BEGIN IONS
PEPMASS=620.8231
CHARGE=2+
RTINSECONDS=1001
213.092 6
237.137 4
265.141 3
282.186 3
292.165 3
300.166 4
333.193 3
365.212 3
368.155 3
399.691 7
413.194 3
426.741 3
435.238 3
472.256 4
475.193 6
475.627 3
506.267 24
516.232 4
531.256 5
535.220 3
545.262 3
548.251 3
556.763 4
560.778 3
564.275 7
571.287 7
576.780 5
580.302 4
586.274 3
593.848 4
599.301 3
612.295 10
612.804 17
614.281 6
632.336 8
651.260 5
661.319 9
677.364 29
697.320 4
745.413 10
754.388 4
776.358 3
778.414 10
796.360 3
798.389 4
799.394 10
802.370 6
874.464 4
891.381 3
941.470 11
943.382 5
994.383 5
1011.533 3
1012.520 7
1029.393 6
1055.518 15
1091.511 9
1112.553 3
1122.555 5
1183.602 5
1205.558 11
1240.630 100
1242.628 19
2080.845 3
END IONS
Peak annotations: y3 (365.212) | y5 (580.302) | y6 (677.364) | y7 (778.414) | y8 (941.470) | y9 (1055.518) | y10 (1183.602) | b3 (300.166) | b5 (564.275) | b6 (661.319) | precursor-NH3²⁺ (612.295) | precursor (1240.630) | PQSFA internal (531.256)
Suggested sequence: GKNYTPQSFAK
Posterior probability: 99%
Alternative assignments: none in contention
Mods: none
Formula: C56H85N15O17
Error: +5.5 ppm
Cleavages seen: 7 of 10
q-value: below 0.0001
Measured neutral mass: 1239.632 Da
Probably co-isolated: TEHELSQELR/2 at m/z 621.31, with b3 (368.155) | y5 (632.336) | y6 (745.413) | y7 (874.464)

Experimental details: The sample was sourced from Flavobacterium johnsoniae. The proteins underwent trypsin digestion. Mass spectrometer: timsTOF Pro.